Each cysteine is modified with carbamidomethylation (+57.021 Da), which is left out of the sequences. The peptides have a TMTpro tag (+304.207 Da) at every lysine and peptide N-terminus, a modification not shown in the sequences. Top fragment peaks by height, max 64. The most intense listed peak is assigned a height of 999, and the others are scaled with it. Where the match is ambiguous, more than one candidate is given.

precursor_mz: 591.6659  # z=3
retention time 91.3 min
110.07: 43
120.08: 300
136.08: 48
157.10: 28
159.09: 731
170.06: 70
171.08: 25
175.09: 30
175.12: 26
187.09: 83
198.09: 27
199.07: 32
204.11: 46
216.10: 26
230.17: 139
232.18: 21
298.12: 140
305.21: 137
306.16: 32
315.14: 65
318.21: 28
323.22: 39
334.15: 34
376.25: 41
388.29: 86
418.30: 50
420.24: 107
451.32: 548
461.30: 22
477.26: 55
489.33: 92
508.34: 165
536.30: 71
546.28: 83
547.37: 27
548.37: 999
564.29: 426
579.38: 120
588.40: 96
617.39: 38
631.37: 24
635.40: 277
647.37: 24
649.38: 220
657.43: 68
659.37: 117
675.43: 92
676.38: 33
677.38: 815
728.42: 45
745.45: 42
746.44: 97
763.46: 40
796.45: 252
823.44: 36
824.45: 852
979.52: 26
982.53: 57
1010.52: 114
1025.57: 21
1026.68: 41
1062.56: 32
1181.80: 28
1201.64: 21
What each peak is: 451.32 [y1 +K], 548.37 [y2 +P], 635.40 [y3 +S], 318.21 [y3(2+)], 763.46 [y4 +Q], 420.24 [b1 +D], 477.26 [b2 +G], 564.29 [b3 +S], 677.38 [b4 +L], 824.45 [b5 +F], 1010.52 [b6 +W], 617.39 [y3-18], 745.45 [y4-18], 746.44 [y4-17], 546.28 [b3-18], 659.37 [b4-18], 536.30 [a3], 649.38 [a4], 796.45 [a5], 982.53 [a6], 198.09 [internal-QS-18], 216.10 [internal-QS], 306.16 [internal-FW-28], 315.14 [internal-WQ], 334.15 [internal-FW], 120.08 [imm. F], 159.09 [imm. W], 305.21 [cleaved tag]
Suggested sequence: DGSLFWQSPK
Conf.: near certain
PTMs: only the fixed ones; Elemental formula: C70[13C]14H127N15[15N]4O22; Error: +0.3 ppm; Matched intensity: 77%; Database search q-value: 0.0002; Protein's organism: Mus musculus; Neutral mass: 1771.976 Da; Residues whose order the peaks leave open: none

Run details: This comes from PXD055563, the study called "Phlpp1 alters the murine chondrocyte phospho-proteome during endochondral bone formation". The sample was obtained from Mus musculus. Sample details: material: chondrocytes; extract: total protein (unenriched); fraction: 01. The digest was prepared with trypsin. Mass spectrometer used: Orbitrap Fusion Lumos.